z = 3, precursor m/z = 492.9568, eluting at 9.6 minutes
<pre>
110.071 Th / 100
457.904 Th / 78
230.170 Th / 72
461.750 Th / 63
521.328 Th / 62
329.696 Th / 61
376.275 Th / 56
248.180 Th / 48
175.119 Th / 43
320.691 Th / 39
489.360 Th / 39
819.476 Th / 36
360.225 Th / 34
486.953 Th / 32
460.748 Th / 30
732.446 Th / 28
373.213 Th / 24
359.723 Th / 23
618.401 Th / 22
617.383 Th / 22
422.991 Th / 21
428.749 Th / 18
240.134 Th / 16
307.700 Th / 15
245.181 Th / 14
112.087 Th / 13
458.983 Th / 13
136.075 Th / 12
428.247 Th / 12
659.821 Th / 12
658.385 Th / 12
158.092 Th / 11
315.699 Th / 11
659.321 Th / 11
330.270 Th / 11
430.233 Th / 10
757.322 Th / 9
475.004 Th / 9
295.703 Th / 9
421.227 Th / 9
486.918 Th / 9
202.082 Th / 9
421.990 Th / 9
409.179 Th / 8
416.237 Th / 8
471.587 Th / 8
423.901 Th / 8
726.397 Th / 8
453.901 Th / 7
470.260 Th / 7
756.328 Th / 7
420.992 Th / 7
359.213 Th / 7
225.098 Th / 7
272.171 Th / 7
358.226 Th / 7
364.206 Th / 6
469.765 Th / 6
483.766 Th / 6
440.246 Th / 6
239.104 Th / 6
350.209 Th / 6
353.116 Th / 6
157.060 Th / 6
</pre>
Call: K[TMT6plex]YHSNELK[TMT6plex] 50%; else [TMT6plex]-KYHSNELK[TMT6plex] 25%
Ion assignments (first sequence):
| m/z | ion |
|---|---|
| 376.28 | y1 |
| 489.36 | y2 |
| 245.18 | y2^2 |
| 618.40 | y3 |
| 732.45 | y4 |
| 819.48 | y5 |
| 521.33 | b2 |
| 658.39 | b3 |
| 329.70 | b3^2 |
| 373.21 | b4^2 |
| 430.23 | b5^2 |
| 469.77 | y6-H2O^2 |
| 470.26 | y6-NH3^2 |
| 320.69 | b3-H2O^2 |
| 364.21 | b4-H2O^2 |
| 421.23 | b5-H2O^2 |
| 330.27 | a1 |
| 486.95 | precursor-H2O^3 |
| 202.08 | internal SN |
| 225.10 | internal HS |
| 110.07 | imm. H |
| 136.08 | imm. Y |
| 230.17 | whole tag |

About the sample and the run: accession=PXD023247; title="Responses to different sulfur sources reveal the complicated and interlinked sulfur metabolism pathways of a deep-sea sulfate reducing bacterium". Taxonomy: Oceanidesulfovibrio marinus. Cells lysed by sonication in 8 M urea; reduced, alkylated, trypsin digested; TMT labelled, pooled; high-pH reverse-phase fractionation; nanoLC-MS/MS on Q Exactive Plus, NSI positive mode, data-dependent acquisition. The sample: run type: fraction series; strain: CS1; material: cells. Protease for the digest: trypsin. Acquisition: HCD on Q Exactive Plus.